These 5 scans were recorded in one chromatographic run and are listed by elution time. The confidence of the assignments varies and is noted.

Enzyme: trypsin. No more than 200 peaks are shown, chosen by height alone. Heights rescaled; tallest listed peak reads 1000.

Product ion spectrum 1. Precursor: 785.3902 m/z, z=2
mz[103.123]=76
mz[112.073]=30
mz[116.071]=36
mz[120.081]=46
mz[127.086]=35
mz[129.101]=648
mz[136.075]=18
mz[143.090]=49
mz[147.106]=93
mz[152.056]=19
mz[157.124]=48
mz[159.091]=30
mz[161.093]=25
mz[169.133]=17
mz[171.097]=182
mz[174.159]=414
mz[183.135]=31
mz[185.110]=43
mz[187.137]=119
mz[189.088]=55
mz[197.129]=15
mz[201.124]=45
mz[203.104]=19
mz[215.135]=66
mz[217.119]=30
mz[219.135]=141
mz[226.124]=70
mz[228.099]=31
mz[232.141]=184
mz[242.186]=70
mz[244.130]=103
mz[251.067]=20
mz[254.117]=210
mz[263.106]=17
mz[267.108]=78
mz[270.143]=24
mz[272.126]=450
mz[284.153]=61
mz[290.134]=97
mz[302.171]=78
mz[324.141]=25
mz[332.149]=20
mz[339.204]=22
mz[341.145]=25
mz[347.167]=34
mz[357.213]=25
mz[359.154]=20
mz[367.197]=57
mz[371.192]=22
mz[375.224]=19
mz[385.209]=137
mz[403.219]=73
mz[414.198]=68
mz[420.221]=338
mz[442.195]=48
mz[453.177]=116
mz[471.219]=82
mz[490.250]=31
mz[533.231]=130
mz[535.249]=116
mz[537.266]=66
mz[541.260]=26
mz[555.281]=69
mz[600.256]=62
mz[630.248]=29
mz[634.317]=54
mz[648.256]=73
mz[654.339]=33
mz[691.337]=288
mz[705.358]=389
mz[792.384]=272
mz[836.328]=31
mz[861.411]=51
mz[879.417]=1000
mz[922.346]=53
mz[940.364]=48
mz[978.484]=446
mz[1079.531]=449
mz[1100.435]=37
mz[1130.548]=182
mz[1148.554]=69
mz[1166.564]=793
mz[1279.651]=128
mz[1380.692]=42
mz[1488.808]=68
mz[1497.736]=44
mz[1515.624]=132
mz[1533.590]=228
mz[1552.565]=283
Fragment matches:
161.093,a(2)
189.088,b(2)
201.124,LS internal
203.104,TT internal
232.141,y(2)
272.126,b(3)-H2O
290.134,b(3)
302.171,TLS internal
359.154,GVDS internal
375.224,a(4)
385.209,b(4)-H2O
403.219,b(4)
420.221,y(4)
490.250,b(5)
535.249,y(5)
634.317,y(6)
691.337,y(7)
792.384,y(8)
861.411,y(9)-H2O
879.417,y(9)
978.484,y(10)
1079.531,y(11)
1148.554,y(12)-H2O
1166.564,y(12)
1279.651,y(13)
1380.692,y(14)
Sequences that fit: {"STTLSTVSTGVDSTGR via the M+1 peak": 0.90}

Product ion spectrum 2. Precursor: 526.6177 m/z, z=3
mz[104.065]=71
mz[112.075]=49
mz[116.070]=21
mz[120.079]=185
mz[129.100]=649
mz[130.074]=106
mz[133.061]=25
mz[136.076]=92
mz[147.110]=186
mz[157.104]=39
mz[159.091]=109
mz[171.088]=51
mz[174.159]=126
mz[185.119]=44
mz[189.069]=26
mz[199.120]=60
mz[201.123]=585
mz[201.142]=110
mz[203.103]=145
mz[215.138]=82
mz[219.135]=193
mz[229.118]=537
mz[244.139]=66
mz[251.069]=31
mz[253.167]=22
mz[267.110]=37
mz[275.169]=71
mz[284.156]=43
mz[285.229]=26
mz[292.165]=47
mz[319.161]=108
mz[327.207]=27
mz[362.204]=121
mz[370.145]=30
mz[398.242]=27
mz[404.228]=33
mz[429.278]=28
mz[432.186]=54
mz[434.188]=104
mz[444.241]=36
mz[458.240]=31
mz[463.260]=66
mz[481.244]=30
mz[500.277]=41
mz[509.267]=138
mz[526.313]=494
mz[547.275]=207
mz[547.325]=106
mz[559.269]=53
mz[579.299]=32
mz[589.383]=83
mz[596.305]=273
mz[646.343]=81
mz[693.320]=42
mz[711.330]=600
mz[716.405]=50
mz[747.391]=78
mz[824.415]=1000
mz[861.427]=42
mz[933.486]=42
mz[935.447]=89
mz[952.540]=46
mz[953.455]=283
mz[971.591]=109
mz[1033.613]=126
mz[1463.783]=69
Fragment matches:
120.079,b(2)-H2O²⁺
129.100,y(1)-H2O
147.110,y(1)
319.161,y(3)
404.228,b(3)
434.188,y(4)
500.277,b(4)-NH3
547.275,y(5)
646.343,y(6)
716.405,b(6)
747.391,y(7)
861.427,y(8)
Sequences that fit: {"KQFIQANTVIDGDK via the M+1 peak": 0.90}

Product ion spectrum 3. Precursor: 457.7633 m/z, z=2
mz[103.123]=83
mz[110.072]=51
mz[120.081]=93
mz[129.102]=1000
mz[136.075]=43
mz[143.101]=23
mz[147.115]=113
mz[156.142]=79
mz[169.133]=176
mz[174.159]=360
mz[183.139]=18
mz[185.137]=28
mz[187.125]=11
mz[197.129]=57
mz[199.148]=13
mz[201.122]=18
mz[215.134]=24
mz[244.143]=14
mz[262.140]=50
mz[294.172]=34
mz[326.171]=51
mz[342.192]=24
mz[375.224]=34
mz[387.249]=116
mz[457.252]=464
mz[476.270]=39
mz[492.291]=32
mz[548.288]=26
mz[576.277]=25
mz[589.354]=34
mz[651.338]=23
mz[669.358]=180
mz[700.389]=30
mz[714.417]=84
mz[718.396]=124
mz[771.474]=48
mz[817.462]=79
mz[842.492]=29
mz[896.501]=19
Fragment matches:
129.102,y(1)-H2O
147.115,y(1)
169.133,a(2)
197.129,b(2)
262.140,y(2)
326.171,b(3)
375.224,y(3)
476.270,y(4)
589.354,y(5)
700.389,y(6)-H2O
718.396,y(6)
817.462,y(7)
Sequences that fit: {"PVELTLDK": 0.99}

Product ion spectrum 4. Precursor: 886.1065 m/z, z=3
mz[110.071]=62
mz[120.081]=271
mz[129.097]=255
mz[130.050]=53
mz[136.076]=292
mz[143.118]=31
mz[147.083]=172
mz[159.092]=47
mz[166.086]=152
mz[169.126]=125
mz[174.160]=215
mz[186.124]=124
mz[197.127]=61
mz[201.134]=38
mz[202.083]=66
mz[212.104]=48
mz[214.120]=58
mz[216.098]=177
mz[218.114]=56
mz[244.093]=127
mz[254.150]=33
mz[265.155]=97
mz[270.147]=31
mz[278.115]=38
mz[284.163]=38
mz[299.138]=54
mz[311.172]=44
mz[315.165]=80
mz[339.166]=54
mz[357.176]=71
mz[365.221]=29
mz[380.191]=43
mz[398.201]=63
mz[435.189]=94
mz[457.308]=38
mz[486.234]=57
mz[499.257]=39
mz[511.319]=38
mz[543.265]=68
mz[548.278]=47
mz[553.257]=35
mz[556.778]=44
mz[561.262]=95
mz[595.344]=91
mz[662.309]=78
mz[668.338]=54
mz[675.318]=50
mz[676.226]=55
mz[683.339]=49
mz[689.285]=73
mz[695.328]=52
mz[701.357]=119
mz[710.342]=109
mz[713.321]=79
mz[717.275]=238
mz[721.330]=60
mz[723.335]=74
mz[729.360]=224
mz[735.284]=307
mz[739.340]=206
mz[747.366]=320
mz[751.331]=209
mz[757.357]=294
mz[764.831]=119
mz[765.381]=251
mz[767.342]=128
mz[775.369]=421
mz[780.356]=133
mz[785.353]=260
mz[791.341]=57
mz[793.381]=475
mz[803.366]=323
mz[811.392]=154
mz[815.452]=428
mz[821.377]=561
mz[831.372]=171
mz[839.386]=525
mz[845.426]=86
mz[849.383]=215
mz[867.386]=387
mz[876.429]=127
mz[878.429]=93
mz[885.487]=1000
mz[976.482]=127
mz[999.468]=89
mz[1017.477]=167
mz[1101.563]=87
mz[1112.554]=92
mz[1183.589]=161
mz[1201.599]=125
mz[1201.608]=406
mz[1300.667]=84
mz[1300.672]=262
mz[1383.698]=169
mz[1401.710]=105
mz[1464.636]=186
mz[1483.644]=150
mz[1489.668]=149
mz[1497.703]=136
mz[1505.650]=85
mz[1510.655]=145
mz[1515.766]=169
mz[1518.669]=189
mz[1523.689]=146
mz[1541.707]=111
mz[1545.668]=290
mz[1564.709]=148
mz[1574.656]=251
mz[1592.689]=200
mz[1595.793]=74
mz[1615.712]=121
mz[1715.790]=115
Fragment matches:
110.071,imm. H
120.081,imm. F
136.076,imm. Y
166.086,y(1)
216.098,a(2)
244.093,b(2)
265.155,y(2)
339.166,b(3)-H2O
357.176,b(3)
486.234,b(4)-H2O
556.778,b(9)-H2O²⁺
701.357,b(12)²⁺
999.468,b(8)-H2O
1017.477,b(8)
1112.554,b(9)-H2O
1183.589,b(10)-H2O
1201.599,b(10)
1300.667,b(11)
1383.698,b(12)-H2O
1401.710,b(12)
1515.766,b(13)
1595.793,b(14)-NH3
Sequences that fit: {"ENLFFTHQLAVTNPVSNYTTNVF": 0.90}

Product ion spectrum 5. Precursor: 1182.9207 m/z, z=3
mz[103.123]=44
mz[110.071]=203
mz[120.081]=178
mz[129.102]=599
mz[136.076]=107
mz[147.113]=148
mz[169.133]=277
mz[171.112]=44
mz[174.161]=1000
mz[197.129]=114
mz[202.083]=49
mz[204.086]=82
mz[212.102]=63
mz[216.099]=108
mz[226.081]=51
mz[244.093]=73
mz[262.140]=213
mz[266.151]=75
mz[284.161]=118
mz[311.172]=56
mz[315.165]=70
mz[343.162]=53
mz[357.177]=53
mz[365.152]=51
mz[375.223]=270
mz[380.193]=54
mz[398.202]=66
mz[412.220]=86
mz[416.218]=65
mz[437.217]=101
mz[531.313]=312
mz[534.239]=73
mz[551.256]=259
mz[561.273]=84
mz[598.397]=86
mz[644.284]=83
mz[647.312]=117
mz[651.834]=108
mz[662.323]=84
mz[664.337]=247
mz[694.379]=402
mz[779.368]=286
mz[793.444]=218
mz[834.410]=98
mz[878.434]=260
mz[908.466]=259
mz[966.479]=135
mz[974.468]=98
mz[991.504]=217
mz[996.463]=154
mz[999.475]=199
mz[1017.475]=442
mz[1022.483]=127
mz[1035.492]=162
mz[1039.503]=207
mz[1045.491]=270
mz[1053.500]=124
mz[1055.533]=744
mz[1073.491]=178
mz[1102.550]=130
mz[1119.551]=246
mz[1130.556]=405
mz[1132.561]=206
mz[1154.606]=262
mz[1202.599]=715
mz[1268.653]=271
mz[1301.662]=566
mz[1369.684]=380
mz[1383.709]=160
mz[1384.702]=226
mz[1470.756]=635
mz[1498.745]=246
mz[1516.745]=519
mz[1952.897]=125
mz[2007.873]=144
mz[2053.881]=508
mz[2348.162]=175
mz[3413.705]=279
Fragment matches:
110.071,imm. H
120.081,imm. F
129.102,y(1)-H2O
136.076,imm. Y
147.113,y(1)
169.133,PV-CO internal
171.112,AV internal
197.129,PV internal
202.083,SN internal
216.099,a(2)
226.081,b(2)-H2O
244.093,b(2)
262.140,y(2)
266.151,PVS-H2O internal
284.161,PVS internal
315.165,TNV internal
357.177,b(3)
375.223,y(3)
398.202,PVSN internal
531.313,y(5)
694.379,y(6)
793.444,y(7)
908.466,y(8)
999.475,b(8)-H2O
1017.475,b(8)
1055.533,y(9)
1130.556,b(9)
1154.606,y(10)
1268.653,y(11)
1369.684,y(12)
1383.709,b(12)-H2O
1384.702,b(12)-NH3
1470.756,y(13)
1498.745,b(13)-H2O
1516.745,b(13)
Sequences that fit: {"ENLFFTHQLAVTN[Deamidated]PVSNYTTNVFDVYGVIDK": 0.55}